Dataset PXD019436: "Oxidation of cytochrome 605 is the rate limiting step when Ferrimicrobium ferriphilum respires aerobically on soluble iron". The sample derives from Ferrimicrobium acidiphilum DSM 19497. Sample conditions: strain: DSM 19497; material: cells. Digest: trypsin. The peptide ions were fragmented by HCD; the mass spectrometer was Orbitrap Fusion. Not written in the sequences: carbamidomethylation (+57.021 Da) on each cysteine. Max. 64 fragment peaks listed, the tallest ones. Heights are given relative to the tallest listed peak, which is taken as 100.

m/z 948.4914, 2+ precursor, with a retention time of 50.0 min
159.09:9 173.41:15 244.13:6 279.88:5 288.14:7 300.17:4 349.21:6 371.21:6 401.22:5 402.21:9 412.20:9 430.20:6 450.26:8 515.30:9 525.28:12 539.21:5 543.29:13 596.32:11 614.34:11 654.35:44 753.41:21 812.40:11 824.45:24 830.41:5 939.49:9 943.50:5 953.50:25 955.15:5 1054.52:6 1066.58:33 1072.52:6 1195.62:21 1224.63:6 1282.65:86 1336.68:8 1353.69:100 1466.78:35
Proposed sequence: AATWLASELEAVGFTTTK
Reliability: 99%
PTMs: none | Calculated monoisotopic mass: 1894.9676 Da | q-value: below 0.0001 | Protein: Peptidase M20 domain-containing protein 2 (abgB, A0A0D8FY09) | Residues: 42-59 | Neutral mass: 1894.968 Da
Matched peaks: 349.21 [y3], 450.26 [y4], 654.35 [y6], 753.41 [y7], 824.45 [y8], 953.50 [y9], 1066.58 [y10], 1195.62 [y11], 1282.65 [y12], 1353.69 [y13], 1466.78 [y14], 244.13 [b3], 430.20 [b4], 543.29 [b5], 614.34 [b6], 830.41 [b8], 943.50 [b9], 1072.52 [b10], 1336.68 [y13-NH3], 412.20 [b4-H2O], 525.28 [b5-H2O], 596.32 [b6-H2O], 812.40 [b8-H2O], 1054.52 [b10-H2O], 1224.63 [b12-H2O], 515.30 [a5], 939.49 [precursor-H2O²⁺], 288.14 [TW internal], 371.21 [WLA internal], 401.22 [TWL internal], 159.09 [imm(W)]